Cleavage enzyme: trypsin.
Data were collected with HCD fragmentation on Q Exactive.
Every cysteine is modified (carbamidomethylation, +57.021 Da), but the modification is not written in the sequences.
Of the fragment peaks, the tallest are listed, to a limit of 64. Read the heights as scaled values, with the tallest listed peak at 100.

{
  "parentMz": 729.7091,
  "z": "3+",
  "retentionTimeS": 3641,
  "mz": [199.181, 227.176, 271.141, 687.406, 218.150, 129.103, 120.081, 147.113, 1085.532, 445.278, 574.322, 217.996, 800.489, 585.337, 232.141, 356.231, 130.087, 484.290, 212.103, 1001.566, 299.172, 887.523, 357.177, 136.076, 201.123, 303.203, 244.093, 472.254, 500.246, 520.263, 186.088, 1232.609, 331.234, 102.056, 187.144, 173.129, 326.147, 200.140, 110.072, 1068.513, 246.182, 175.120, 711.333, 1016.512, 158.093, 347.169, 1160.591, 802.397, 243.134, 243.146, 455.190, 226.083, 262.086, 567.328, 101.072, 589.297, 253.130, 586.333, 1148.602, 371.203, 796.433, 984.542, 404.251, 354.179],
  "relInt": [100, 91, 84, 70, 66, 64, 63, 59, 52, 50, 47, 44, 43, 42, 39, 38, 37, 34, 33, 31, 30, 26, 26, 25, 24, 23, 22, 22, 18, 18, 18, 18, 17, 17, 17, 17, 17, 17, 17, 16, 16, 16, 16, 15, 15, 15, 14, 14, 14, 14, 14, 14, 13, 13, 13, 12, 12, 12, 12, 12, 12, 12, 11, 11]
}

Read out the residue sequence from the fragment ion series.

The precursor, m/z 729.7091 with charge state 3+, has neutral mass 2186.105 Da.

Here is the y series, read from the C-terminus and starting from water plus a proton (19.018):
y1 147.113: +128.095 = K
y2 218.150: +71.037 = A
y3 331.234: +113.084 = L/I
y4 445.278: +114.044 = N
y5 574.322: +129.044 = E
y6 687.406: +113.084 = L/I
y7 800.489: +113.083 = L/I
y8 887.523: +87.034 = S
y9 1001.566: +114.043 = N
y10 1148.602: +147.036 = M(+15.99)
Going from the last y ion to the whole peptide (MH+): 1038.51 = an open gap

b ions read from the N-terminal end; the starting point is a proton (1.007):
b? 356.231: +355.224 = an open gap
b? 484.290: +128.059 = Q
b? 585.337: +101.047 = T
b? 796.433: +211.096 = a mass that would fit N + P

Joining the ladders at b 796.433 and y 1148.602: 243.09 = a mass that would fit D + Q, or E + N, or G + W

These steps get as far as [gap 355.224]QT[gap 211.096][gap 243.09]M[Oxidation]NSLLENLAK, leaving the gaps open. Leu and Ile weigh the same, so both are written L.

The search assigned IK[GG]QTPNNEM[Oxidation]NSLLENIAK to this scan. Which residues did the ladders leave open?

355.224 Da is IK[GG], whose residues add up to 355.222.
211.096 Da is PN, whose residues add up to 211.096.
243.09 Da is NE, whose residues add up to 243.086.
The whole peptide comes to 2186.100 Da, against 2186.105 measured.

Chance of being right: 99%
Assignments:
y1 147.113
y2 218.150
y3 331.234
y4 445.278
y5 574.322
y6 687.406
y7 800.489
y8 887.523
y9 1001.566
y10 1148.602
b2 356.231
b3 484.290
b4 585.337
b6 796.433
b8^2 520.263
y1-H2O 129.103
y1-NH3 130.087
y2-H2O 200.140
y2-NH3 201.123
y9-NH3 984.542
b4-H2O 567.328
NIA internal 299.172
PNN internal 326.147
LEN internal 357.177
PNNE internal 455.190
K[GG]QT internal 472.254
immonium Q 101.072
immonium E 102.056